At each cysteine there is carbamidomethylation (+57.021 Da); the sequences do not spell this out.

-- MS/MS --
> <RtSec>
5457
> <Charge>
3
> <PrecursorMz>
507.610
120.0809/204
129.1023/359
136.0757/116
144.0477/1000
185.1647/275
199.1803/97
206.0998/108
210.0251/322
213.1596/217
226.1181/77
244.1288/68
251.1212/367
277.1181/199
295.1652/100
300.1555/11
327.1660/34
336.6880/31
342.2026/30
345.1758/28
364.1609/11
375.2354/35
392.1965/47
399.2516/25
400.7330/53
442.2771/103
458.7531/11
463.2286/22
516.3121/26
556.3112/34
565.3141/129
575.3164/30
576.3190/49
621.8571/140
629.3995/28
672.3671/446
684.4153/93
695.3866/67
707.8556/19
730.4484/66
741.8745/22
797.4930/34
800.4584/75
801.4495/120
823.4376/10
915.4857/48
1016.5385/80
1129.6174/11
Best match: MFLLTDKPAEISR
Chance of being right: 0.99
Mods: none
Chemical formula: C68H113N17O20S
Calculated mass: 1519.8069 Da
Source protein: Probable prefoldin subunit 1 (pfd-1, Q17827)
Residues: 64-76
Taxon: Caenorhabditis elegans
Order not fixed by the main ion series: A9-E10, I11-R13
Ions assigned: 120.0809 Imm-F; 244.1288 y4-NH3 2+; 251.1212 a2; 327.1660 TDK-H2O internal; 336.6880 y6 2+; 345.1758 TDK internal; 375.2354 y3; 392.1965 b3; 400.7330 y7 2+; 556.3112 y10-H2O 2+; 565.3141 y10 2+; 575.3164 y5; 621.8571 y11 2+; 672.3671 y6; 695.3866 y12 2+; 800.4584 y7; 915.4857 y8; 1016.5385 y9; 1129.6174 y10

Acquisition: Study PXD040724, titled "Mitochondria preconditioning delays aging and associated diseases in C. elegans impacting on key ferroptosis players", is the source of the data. The sample was taken from Caenorhabditis elegans. Proteins were subjected to digestion with trypsin. The instrument in this experiment was Q Exactive.